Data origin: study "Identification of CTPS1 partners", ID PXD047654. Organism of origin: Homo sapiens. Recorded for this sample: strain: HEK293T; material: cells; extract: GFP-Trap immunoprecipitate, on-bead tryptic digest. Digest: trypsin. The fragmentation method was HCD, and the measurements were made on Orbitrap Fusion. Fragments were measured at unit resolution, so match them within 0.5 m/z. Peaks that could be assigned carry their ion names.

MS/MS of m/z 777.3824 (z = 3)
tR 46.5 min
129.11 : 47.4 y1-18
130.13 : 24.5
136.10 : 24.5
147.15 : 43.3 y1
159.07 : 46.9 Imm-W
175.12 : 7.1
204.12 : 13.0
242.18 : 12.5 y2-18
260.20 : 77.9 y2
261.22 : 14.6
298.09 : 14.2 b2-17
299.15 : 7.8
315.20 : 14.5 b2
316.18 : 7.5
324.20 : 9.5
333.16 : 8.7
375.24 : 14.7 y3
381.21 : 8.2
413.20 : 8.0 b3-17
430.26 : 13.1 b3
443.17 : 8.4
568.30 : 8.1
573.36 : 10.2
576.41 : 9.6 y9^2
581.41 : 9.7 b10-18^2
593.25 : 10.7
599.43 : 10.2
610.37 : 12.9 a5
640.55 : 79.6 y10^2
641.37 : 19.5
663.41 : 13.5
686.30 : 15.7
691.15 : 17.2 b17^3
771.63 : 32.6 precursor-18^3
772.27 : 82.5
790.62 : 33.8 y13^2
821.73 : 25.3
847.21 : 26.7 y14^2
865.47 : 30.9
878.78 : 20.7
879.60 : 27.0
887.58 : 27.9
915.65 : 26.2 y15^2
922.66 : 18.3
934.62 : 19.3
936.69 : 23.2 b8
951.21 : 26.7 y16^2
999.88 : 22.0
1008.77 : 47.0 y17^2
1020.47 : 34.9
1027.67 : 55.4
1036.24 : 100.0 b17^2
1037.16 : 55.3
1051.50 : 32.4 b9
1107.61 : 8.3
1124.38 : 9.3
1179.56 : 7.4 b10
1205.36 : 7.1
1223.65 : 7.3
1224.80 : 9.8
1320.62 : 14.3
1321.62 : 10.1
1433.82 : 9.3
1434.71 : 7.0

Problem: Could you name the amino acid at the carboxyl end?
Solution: Lysine (K)

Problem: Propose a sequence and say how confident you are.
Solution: WQDAHLGKDQRDFNMIDLK
Match confidence: very high
Other candidates: none found

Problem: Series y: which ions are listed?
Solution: y1, y2, y3, y9, y10, y13, y14, y15, y16 and y17.

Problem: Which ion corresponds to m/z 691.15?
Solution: For m/z 691.15, the assignment is b17^3: the first 17 residues (WQDAHLGKDQRDFNMID), charge 3+.